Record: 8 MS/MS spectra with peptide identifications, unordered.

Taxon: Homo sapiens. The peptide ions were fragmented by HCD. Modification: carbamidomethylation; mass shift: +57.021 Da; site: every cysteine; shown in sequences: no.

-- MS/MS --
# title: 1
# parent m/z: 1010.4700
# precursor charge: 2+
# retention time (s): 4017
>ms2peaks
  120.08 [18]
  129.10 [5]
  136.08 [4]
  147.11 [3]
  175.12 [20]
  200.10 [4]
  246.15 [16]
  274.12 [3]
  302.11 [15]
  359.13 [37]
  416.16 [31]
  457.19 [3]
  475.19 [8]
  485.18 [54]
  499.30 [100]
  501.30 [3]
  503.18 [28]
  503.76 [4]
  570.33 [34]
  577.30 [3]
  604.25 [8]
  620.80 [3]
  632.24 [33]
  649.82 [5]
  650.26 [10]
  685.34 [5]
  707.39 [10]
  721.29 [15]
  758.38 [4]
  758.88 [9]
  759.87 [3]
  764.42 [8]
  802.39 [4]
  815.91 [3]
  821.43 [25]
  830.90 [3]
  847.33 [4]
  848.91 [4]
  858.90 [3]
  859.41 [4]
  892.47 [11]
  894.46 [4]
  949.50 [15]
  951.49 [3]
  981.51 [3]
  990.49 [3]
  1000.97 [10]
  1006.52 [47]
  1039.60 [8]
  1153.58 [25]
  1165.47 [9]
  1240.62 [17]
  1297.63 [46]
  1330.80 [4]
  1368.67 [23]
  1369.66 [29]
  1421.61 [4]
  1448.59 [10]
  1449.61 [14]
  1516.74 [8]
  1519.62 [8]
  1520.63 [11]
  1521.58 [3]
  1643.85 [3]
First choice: (+42.01)-NFGGSFAGSFGGAGGHAPGVAR, probability 0.99
Molecular formula: C89H126N28O27
Error: -4.6 ppm
Protein's organism: Homo sapiens
Order not fixed by the main ion series: N1-F2, G3-S5, P18-V20
Identified fragments: y1 at 175.12; y2 at 246.15; y5 at 499.30; y6 at 570.33; y7 at 707.39; y8 at 764.42; y9 at 821.43; y10 at 892.47; y11 at 949.50; y12 at 1006.52; y12²⁺ at 503.76; y13 at 1153.58; y13²⁺ at 577.30; y14 at 1240.62; y14²⁺ at 620.80; y15 at 1297.63; y16 at 1368.67; y17²⁺ at 758.38; y20²⁺ at 858.90; imm F at 120.08; y20²⁺ M+1 at 859.41; y16 M+1 at 1369.66

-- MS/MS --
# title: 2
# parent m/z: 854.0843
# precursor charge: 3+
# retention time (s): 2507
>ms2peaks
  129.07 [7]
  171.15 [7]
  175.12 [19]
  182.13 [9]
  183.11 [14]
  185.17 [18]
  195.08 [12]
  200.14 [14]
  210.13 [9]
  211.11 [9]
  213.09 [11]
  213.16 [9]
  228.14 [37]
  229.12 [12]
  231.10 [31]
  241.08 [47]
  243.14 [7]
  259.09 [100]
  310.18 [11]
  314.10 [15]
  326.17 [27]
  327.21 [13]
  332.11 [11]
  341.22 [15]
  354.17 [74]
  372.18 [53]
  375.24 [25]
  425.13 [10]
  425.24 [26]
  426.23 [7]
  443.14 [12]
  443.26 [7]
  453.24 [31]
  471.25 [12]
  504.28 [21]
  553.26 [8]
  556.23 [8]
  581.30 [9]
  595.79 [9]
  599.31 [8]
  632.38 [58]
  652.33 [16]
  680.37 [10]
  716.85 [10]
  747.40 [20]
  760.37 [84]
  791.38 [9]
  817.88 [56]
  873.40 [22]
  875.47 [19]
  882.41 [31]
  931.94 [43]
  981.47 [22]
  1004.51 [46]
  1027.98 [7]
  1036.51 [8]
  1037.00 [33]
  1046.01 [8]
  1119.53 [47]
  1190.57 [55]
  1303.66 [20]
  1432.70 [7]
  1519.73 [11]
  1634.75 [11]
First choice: EELVQVVEN(+0.98)SELADEQDKETVR, probability 0.99
Molecular formula: C106H174N28O45
Error: +4.8 ppm
Protein's organism: Homo sapiens
Order not fixed by the main ion series: T20-V21
Identified fragments: y1 at 175.12; y3 at 375.24; y4 at 504.28; y5 at 632.38; y6 at 747.40; y7 at 875.47; y8 at 1004.51; y9 at 1119.53; y10 at 1190.57; y10²⁺ at 595.79; y11 at 1303.66; y11²⁺ at 652.33; y12 at 1432.70; y12²⁺ at 716.85; y13 at 1519.73; y13²⁺ at 760.37; y14 at 1634.75; y14²⁺ at 817.88; y15²⁺ at 882.41; y16²⁺ at 931.94; y17²⁺ at 981.47; b2 at 259.09; b3 at 372.18; b4 at 471.25; b5 at 599.31; y15-H2O²⁺ at 873.40; y18-H2O²⁺ at 1036.51; y18-NH3²⁺ at 1037.00; b2-H2O at 241.08; b3-H2O at 354.17; b4-H2O at 453.24; b5-H2O at 581.30; b6-H2O at 680.37; a2 at 231.10; internal LV-CO at 185.17; internal VQ-CO at 200.14; internal VE-H2O at 211.11; internal LV at 213.16; internal VQ at 228.14; internal VE at 229.12; internal EL at 243.14; internal EN(+0.98)S-H2O at 314.10; internal VQV at 327.21; internal EN(+0.98)S at 332.11; internal LVQ at 341.22

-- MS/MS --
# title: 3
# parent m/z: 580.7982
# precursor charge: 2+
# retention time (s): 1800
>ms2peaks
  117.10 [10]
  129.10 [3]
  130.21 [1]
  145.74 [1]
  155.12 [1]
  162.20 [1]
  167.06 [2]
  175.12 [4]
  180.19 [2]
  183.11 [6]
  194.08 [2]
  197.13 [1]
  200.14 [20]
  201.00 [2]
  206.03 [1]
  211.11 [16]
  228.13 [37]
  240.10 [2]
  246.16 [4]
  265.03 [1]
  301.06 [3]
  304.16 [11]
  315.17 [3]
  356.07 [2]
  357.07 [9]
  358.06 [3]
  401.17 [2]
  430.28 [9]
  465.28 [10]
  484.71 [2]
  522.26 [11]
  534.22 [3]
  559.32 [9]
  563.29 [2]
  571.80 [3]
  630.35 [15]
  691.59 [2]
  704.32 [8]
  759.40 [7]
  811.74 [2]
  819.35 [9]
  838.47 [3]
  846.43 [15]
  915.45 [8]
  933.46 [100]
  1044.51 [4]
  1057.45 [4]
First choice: VQSSEAEALAR, probability 0.99
Molecular formula: C47H81N15O19
Error: -1.3 ppm
Protein's organism: Homo sapiens
Order not fixed by the main ion series: V1-Q2, A8-L9
Identified fragments: y1 at 175.12; y2 at 246.16; y4 at 430.28; y5 at 559.32; y6 at 630.35; y7 at 759.40; y8 at 846.43; y9 at 933.46; b2 at 228.13; b3 at 315.17; b9 at 915.45; y10-NH3 at 1044.51; y10-H2O²⁺ at 522.26; b2-NH3 at 211.11; a2 at 200.14; prec-H2O²⁺ at 571.80

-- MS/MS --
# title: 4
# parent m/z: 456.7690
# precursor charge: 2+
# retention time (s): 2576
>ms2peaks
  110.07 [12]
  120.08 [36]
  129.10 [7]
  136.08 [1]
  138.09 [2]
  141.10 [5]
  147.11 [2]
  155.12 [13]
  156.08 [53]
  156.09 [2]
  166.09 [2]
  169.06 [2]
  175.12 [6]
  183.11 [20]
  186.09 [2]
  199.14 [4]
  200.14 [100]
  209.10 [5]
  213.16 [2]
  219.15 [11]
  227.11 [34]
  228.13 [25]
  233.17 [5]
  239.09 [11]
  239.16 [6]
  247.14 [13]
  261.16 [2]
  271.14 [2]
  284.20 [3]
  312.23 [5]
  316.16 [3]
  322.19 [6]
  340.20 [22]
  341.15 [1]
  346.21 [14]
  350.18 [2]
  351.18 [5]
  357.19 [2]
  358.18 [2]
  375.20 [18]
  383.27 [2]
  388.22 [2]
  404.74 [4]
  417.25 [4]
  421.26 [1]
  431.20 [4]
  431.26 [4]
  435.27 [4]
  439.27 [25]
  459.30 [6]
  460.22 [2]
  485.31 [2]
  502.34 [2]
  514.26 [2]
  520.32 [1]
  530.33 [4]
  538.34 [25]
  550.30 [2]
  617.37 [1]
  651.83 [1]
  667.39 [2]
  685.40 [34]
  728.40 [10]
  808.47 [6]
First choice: NLFVVLAH, probability 0.99
Molecular formula: C44H69N11O10
Error: +0.6 ppm
Protein's organism: Homo sapiens
Order not fixed by the main ion series: N1-L2
Identified fragments: y1 at 156.08; y2 at 227.11; y3 at 340.20; y4 at 439.27; y5 at 538.34; y6 at 685.40; b2 at 228.13; b3 at 375.20; y2-H2O at 209.10; y3-H2O at 322.19; y4-H2O at 421.26; b3-H2O at 357.19; b3-NH3 at 358.18; a2 at 200.14; internal VV at 199.14; internal VL at 213.16; internal FV-CO at 219.15; internal LF-CO at 233.17; internal FV at 247.14; internal LF at 261.16; internal VLA at 284.20; internal VVL at 312.23; internal FVV at 346.21; internal VVLA at 383.27; internal LFVV at 459.30; imm H at 110.07; imm F at 120.08

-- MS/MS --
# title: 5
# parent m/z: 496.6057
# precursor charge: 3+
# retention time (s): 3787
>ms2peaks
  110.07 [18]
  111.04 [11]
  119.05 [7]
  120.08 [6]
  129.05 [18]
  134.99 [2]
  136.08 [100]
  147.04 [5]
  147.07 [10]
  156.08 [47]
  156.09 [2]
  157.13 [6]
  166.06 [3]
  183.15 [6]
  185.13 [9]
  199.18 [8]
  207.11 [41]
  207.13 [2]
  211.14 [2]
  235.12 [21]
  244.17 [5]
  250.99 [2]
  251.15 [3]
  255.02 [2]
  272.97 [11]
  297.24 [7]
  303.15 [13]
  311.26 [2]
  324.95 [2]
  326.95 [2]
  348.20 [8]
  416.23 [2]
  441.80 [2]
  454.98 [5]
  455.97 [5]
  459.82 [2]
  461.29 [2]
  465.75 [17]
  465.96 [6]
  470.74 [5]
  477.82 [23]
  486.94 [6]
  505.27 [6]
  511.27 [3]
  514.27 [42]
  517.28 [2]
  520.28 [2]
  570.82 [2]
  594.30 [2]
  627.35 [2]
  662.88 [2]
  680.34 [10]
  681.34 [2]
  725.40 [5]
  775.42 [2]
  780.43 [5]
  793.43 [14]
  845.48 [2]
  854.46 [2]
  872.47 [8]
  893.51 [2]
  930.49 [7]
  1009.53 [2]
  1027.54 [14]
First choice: YALLPHLYTLFH, probability 0.99
Molecular formula: C75H106N16O16
Error: -1.3 ppm
Protein's organism: Homo sapiens
Order not fixed by the main ion series: none
Identified fragments: y1 at 156.08; y2 at 303.15; y3 at 416.23; y4 at 517.28; y5 at 680.34; y6 at 793.43; y7 at 930.49; y7²⁺ at 465.75; y8 at 1027.54; y8²⁺ at 514.27; y9²⁺ at 570.82; y10²⁺ at 627.35; y11²⁺ at 662.88; b6²⁺ at 348.20; y6-H2O at 775.42; y8-H2O at 1009.53; y8-H2O²⁺ at 505.27; a2 at 207.11; internal AL-CO at 157.13; internal LP-CO at 183.15; internal AL at 185.13; internal LP at 211.14; internal PH at 235.12; internal HL at 251.15; internal LLPH at 461.29; internal PHLY at 511.27; internal PHLYTL at 725.40; imm H at 110.07; imm F at 120.08; imm Y at 136.08

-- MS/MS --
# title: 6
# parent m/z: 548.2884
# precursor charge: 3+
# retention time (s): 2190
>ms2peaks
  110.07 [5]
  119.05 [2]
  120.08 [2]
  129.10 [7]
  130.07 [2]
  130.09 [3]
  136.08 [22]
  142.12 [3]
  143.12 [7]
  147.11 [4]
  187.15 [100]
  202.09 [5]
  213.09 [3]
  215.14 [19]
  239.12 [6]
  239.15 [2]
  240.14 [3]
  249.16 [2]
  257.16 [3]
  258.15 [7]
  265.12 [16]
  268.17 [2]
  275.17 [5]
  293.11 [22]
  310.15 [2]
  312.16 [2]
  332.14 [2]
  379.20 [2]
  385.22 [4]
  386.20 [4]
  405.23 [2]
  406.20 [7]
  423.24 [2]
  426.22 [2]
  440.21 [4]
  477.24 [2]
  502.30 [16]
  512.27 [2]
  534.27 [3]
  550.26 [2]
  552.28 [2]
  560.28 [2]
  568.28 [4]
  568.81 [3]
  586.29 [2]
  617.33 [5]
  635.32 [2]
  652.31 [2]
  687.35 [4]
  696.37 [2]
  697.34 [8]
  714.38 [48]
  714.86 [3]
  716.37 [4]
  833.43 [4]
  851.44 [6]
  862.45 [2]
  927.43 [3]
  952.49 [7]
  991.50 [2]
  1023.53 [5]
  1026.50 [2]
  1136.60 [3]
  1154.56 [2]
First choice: TLYELATHPDVQQK, probability 0.99
Molecular formula: C73H115N19O24
Error: +4.3 ppm
Protein's organism: Homo sapiens
Order not fixed by the main ion series: T1-L2, Y3-E4, V11-Q12
Identified fragments: y1 at 147.11; y2 at 275.17; y4 at 502.30; y5 at 617.33; y6 at 714.38; y7 at 851.44; y7²⁺ at 426.22; y8 at 952.49; y9 at 1023.53; y9²⁺ at 512.27; y10 at 1136.60; y10²⁺ at 568.81; y12²⁺ at 714.86; b2 at 215.14; y1-H2O at 129.10; y1-NH3 at 130.09; y2-H2O at 257.16; y2-NH3 at 258.15; y3-H2O at 385.22; y3-NH3 at 386.20; y6-H2O at 696.37; y7-H2O at 833.43; a2 at 187.15; internal PD at 213.09; internal TH at 239.12; internal YE-CO at 265.12; internal YE at 293.11; internal ATH at 310.15; internal PDV at 312.16; internal LYE at 406.20; internal LATH at 423.24; internal PDVQ at 440.21; internal PDVQQ at 568.28; imm H at 110.07; imm Y at 136.08

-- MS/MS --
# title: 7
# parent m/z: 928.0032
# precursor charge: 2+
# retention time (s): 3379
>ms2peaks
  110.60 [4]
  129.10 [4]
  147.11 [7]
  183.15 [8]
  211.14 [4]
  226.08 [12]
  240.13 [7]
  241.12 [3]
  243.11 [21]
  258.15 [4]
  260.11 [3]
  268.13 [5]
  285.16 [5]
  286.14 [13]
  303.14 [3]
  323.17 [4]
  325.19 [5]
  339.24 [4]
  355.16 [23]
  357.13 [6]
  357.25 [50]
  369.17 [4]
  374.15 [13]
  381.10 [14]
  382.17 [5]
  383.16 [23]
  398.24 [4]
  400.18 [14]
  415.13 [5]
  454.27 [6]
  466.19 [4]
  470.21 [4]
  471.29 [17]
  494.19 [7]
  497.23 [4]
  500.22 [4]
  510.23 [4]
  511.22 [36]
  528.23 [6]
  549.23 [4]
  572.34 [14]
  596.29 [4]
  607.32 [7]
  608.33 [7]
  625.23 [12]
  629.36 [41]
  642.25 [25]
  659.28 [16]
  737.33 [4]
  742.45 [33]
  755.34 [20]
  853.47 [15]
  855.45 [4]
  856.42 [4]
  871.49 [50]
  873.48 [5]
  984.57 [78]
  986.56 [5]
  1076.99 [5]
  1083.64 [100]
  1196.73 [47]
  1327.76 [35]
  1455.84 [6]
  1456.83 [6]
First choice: N(+0.98)GLNQMIVIELGTNPLK, probability 0.85; NGLN(+0.98)QMIVIELGTNPLK, probability 0.15
Same sequence; the site is what is uncertain.
Molecular formula: C81H139N21O26S
Error: -0.1 ppm
Protein's organism: Homo sapiens
Order not fixed by the main ion series: N1-L3, P15-L16
Identified fragments for the leading candidate: y1 at 147.11; y3 at 357.25; y4 at 471.29; y5 at 572.34; y6 at 629.36; y7 at 742.45; y8 at 871.49; y9 at 984.57; y10 at 1083.64; y11 at 1196.73; y12 at 1327.76; b3 at 286.14; b4 at 400.18; b6 at 659.28; y1-H2O at 129.10; y3-H2O at 339.24; y4-NH3 at 454.27; y8-H2O at 853.47; b3-H2O at 268.13; b4-H2O at 382.17; b4-NH3 at 383.16; b5-H2O at 510.23; b5-NH3 at 511.22; b6-NH3 at 642.25; b7-NH3 at 755.34; a3 at 258.15; internal PL-CO at 183.15; internal PL at 211.14; internal NQ at 243.11; internal QM at 260.11; internal GLN at 285.16; internal NPL at 325.19; internal NQM at 374.15

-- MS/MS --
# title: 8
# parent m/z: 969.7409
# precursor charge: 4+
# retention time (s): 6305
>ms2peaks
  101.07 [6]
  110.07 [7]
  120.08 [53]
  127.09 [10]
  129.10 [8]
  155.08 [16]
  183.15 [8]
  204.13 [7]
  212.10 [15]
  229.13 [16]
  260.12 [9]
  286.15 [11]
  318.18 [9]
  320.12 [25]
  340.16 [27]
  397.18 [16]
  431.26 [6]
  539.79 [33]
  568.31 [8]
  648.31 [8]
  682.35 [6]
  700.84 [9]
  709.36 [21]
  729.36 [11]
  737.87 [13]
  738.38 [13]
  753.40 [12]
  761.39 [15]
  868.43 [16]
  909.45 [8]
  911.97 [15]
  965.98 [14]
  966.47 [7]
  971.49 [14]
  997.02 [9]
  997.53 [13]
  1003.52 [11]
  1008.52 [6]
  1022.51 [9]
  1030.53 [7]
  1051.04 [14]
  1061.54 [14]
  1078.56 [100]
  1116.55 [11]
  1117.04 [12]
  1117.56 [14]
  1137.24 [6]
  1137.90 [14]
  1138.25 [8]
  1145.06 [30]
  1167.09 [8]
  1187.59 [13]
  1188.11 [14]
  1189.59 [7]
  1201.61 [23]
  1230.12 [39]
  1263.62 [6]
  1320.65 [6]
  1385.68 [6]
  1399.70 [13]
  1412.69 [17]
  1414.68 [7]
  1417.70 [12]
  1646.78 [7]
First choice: GDFFPPERPQQLPHGLGGIGMGLGPGGQPIDANHLNKG, probability 0.99
Molecular formula: C172H263N51O50S
Error: +0.5 ppm
Protein's organism: Homo sapiens
Order not fixed by the main ion series: G1-F3, P5-L12, P13-H14, G15-L16, G27-Q28, P29-I30, K37-G38
Identified fragments: y2 at 204.13; y3 at 318.18; y4 at 431.26; y5 at 568.31; y6 at 682.35; y7 at 753.40; y8 at 868.43; y10 at 1078.56; y10²⁺ at 539.79; y12 at 1263.62; y13 at 1320.65; y14 at 1417.70; y14²⁺ at 709.36; y15²⁺ at 737.87; y22²⁺ at 1030.53; y34³⁺ at 1137.24; b3 at 320.12; b12 at 1412.69; b14 at 1646.78; b18²⁺ at 965.98; b19²⁺ at 1022.51; b20²⁺ at 1051.04; b21²⁺ at 1116.55; b22²⁺ at 1145.06; b23²⁺ at 1201.61; b24²⁺ at 1230.12; b28²⁺ at 1399.70; b30³⁺ at 1003.52; y10-NH3 at 1061.54; y11-NH3 at 1189.59; y14-NH3²⁺ at 700.84; y15-NH3²⁺ at 729.36; internal GP-CO at 127.09; internal GP at 155.08; internal GPG at 212.10; internal ER at 286.15; internal PGGQ at 340.16; internal PIDANH at 648.31; imm Q at 101.07; imm H at 110.07; imm F at 120.08